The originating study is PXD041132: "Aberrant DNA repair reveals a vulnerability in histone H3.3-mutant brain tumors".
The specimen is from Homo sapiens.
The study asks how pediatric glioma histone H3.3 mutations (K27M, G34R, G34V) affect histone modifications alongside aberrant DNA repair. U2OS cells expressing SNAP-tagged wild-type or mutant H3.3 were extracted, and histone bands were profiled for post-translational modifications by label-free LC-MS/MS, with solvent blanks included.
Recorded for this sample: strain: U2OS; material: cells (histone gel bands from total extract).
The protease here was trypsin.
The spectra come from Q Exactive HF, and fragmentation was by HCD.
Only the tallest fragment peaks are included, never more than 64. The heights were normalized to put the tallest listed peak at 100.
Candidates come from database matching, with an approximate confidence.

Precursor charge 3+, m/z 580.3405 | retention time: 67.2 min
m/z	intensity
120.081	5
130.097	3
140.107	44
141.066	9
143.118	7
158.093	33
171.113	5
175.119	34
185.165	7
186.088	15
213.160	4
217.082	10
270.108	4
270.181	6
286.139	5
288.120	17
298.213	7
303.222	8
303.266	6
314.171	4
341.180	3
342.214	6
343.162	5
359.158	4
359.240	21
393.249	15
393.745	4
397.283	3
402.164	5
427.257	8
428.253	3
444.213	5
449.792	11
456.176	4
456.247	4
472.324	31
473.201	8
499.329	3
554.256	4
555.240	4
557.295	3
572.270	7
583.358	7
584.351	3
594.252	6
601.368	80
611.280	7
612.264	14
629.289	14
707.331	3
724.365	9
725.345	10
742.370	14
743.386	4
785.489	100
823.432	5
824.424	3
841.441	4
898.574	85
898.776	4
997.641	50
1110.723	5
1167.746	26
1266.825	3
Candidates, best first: {"NATDAVGIVLK(prop)ELK(prop)R": "probable, 90%"}
Modifications: propionylation on K11 and propionylation on K14
Calculated monoisotopic mass: 1737.9989 Da
Mass error: +0.5 ppm
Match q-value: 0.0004
Protein: Small ribosomal subunit protein mS29 (DAP3, P51398)
Measured neutral mass: 1738.000 Da
Stretches of unproven order: N1-A2, T3-D4
Ions assigned: int AV-CO 143.118; a_2 158.093; int AV 171.113; y_1 175.119; int IV-CO 185.165; b_2 186.088; int IV 213.160; int TD 217.082; b_3-NH3 270.108; int VGI 270.181; int DAV 286.139; int ATD 288.120; int LK(prop) 298.213; int K(prop)E 314.171; y_2-NH3 342.214; int DAVG 343.162; int ATDA 359.158; y_2 359.240; y_5 2+ 393.249; int VLK(prop) 397.283; b_4 402.164; int LK(prop)E 427.257; y_6 2+ 449.792; b_5-NH3 456.176; y_3 472.324; b_5 473.201; y_7 2+ 499.329; b_6-H2O 554.256; b_6-NH3 555.240; b_6 572.270; y_4-H2O 583.358; y_4 601.368; b_7-H2O 611.280; b_7-NH3 612.264; b_7 629.289; b_8-H2O 724.365; b_8-NH3 725.345; b_8 742.370; y_5 785.489; b_9-H2O 823.432; b_9-NH3 824.424; b_9 841.441; y_6 898.574; y_7 997.641; y_8 1110.723; y_9 1167.746; y_10 1266.825